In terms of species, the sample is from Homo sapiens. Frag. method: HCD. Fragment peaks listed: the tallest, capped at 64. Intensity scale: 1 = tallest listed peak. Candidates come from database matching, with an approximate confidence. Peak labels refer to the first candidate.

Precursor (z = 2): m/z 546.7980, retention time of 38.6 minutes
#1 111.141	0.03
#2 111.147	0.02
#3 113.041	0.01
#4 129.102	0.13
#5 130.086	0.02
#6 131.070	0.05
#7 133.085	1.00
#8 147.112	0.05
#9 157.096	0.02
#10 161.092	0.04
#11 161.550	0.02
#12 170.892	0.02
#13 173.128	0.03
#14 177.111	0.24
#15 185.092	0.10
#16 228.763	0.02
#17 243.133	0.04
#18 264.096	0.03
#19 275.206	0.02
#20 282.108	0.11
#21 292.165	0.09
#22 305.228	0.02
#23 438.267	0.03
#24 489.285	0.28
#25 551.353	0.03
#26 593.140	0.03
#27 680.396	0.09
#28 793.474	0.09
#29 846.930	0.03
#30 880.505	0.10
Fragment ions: 147.11 y_1+ | 275.21 y_2+ | 438.27 y_3+ | 551.35 y_4+ | 680.40 y_5+ | 793.47 y_6+ | 880.51 y_7+ | 489.29 y_8++ | 129.10 y_1-H2O+ | 130.09 y_1-NH3+ | 282.11 b_3-H2O+ | 185.09 a_2+
Match: DPSLEIYKK [0.99]
Mods: none | Calculated mass: 1091.5863 Da | Explained intensity: 38% | From protein: Coiled-coil domain-containing protein 134 (CCDC134, Q9H6E4) | Location: 29-37 | Protein's organism: Homo sapiens | Measured neutral mass: 1091.581 Da